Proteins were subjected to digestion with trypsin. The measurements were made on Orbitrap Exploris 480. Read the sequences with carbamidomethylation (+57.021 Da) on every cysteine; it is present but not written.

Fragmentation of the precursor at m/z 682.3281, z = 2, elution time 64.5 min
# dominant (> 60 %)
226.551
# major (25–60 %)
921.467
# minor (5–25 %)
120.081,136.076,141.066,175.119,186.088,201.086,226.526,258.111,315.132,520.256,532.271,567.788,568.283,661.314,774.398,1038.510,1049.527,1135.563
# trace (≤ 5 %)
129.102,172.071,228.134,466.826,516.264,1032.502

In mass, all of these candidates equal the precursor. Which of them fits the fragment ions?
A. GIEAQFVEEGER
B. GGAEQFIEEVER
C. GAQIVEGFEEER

B; GGAEQFIEEVER.

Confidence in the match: 99%
Annotation: immonium F at 120.081; y1 at 175.119; b3 at 186.088; int(AE) at 201.086; b4 at 315.132; y8-H2O++ at 516.264; y4 at 532.271; y5 at 661.314; y6 at 774.398; y7 at 921.467; y8-NH3 at 1032.502; y8 at 1049.527